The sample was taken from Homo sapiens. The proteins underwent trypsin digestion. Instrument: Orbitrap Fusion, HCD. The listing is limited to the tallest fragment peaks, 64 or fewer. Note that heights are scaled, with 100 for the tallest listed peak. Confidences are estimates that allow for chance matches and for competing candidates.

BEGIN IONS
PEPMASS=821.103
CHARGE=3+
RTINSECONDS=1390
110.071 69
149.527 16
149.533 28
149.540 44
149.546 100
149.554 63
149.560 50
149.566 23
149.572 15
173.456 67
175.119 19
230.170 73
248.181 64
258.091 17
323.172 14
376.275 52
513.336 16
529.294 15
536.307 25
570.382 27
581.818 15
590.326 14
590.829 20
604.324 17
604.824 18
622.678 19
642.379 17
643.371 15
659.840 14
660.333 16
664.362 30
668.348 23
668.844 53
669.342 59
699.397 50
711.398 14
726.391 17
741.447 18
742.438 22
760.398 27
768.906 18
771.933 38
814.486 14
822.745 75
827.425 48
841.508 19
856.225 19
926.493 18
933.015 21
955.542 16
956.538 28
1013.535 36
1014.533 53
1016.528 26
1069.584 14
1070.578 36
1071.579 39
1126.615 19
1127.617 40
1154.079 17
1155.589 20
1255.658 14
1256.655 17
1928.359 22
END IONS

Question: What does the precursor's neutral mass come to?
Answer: That works out to 2460.287 Da: (m/z − 1.00728) × 3.

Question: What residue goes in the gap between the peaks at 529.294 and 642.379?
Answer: For a gap of 113.085, the match is leucine or isoleucine (L/I), with residue mass 113.084.

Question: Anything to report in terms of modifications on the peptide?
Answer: Yes. What should be reported: a TMT 6/10/11-plex tag on the N-terminus, carbamidomethylation on C16 and a TMT 6/10/11-plex tag on K17.

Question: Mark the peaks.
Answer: 376.275 -> y1 +K(tmt) | 536.307 -> y2 +C(cam) | 664.362 -> y3 +Q | 827.425 -> y4 +Y | 926.493 -> y5 +V | 1013.535 -> y6 +S | 1126.615 -> y7 +I | 1255.658 -> y8 +E | 529.294 -> b3 +(tmt)-NGQ | 642.379 -> b4 +L | 741.447 -> b5 +V | 955.542 -> b7 +VD | 1069.584 -> b8 +N | 668.348 -> b10 2+ +HE | 659.840 -> b10-NH3 2+ | 110.071 -> Imm-H | 230.170 -> whole tag | 1256.655 -> y8 isotope

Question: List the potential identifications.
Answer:
* (tmt)-NGQLVVDNHEISVYQC(cam)K(tmt) (99%)